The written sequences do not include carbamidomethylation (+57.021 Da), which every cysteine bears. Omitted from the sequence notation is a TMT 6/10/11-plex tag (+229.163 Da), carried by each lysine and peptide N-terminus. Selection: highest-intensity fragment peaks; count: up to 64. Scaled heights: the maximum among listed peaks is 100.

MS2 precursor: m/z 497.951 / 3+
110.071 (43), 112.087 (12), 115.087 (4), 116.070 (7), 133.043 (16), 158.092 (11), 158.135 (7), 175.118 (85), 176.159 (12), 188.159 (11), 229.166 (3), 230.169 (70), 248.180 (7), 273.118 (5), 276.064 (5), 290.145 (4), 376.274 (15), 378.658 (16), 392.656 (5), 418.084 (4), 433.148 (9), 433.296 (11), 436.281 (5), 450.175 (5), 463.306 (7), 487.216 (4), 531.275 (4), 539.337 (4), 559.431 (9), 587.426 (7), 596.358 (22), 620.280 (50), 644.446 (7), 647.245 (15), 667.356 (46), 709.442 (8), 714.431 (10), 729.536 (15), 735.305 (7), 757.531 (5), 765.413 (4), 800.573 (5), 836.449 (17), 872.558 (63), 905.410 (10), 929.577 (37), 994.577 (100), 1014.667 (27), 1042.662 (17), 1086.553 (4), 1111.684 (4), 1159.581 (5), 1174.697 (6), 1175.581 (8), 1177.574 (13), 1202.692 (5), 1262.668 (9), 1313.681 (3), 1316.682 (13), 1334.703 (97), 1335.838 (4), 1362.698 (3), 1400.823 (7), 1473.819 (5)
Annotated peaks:
175.118 → y1
290.145 → y2
450.175 → y3
620.280 → y5
735.305 → y6
905.410 → y8
587.426 → b1
644.446 → b2
757.531 → b3
872.558 → b4
929.577 → b5
1042.662 → b6
1202.692 → b7
158.092 → y1-17
273.118 → y2-17
433.148 → y3-17
559.431 → a1
729.536 → a3
1014.667 → a6
1174.697 → a7
112.087 → R-17 immonium
133.043 → C(cam) immonium
230.169 → intact tag
What it could be:
1. KGLDGICDR: 99%
Molecular formula: C57[13C]8H112N16[15N]2O19S | Calculated monoisotopic mass: 1490.8281 Da | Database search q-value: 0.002 | Species: Nematostella vectensis | Cleavage: one end was not made by the enzyme | Residues whose order the peaks leave open: none

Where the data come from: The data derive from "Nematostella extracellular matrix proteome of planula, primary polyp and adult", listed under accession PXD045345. Species: Nematostella vectensis. The proteins had been digested by trypsin. The instrument in this experiment was Q Exactive.